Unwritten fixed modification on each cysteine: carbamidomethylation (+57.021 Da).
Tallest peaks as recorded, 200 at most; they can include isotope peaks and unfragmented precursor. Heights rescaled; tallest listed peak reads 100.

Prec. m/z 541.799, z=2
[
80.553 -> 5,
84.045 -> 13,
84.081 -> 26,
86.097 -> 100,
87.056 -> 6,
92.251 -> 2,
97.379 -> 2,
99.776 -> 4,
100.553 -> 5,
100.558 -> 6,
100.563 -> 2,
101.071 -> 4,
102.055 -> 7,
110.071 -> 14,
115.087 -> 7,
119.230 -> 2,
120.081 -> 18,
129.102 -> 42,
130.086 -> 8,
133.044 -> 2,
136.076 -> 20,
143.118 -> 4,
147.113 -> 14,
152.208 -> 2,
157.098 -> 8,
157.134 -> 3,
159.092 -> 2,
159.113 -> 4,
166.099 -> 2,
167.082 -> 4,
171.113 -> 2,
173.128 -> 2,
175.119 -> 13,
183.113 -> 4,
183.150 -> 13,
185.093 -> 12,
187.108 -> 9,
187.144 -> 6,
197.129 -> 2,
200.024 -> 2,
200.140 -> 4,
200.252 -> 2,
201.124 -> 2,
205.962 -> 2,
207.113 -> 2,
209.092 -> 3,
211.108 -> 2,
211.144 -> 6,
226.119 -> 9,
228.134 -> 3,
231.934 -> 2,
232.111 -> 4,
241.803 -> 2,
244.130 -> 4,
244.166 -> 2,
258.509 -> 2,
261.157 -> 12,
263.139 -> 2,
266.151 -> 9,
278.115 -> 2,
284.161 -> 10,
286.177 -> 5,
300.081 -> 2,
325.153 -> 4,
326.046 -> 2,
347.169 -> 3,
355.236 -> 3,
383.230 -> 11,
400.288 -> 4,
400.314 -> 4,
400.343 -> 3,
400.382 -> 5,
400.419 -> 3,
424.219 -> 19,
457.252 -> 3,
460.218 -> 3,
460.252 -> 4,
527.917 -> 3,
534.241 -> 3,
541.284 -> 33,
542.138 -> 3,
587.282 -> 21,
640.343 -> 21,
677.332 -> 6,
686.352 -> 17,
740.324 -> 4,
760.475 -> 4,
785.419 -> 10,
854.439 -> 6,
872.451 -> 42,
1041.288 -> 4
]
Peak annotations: y1 147.113 | y2 261.157 | y3 424.219 | y4 587.282 | y5 686.352 | y6 785.419 | y7 872.451 | b2 211.144 | y1-H2O 129.102 | y1-NH3 130.086 | y2-NH3 244.130 | y7-H2O 854.439 | a2 183.150 | internal-PS-CO 157.098 | internal-SV-CO 159.113 | internal-PS-H2O 167.082 | internal-PS 185.093 | internal-SV 187.108 | internal-VY 263.139 | internal-PSV-H2O 266.151 | internal-YN 278.115 | internal-PSV 284.161 | internal-SVV 286.177 | internal-PSVV 383.230 | K-NH3 immonium 84.081 | L/I immonium 86.097 | N immonium 87.056 | Y immonium 136.076
Suggested sequence: LPSVVYYNK (confidence 0.99)
Modified residues: none | Molecular formula: C52H79N11O14 | Share of listed intensity explained: 60% | Bond coverage: 7 of 8 | Measured neutral mass: 1081.583 Da | Residues whose order the peaks leave open: L1-P2

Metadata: The sample was prepared from Schistosoma mansoni. Sample details: material: esophageal fragment; time: adult, 45 days after mouse infection. The peptides result from digestion with trypsin.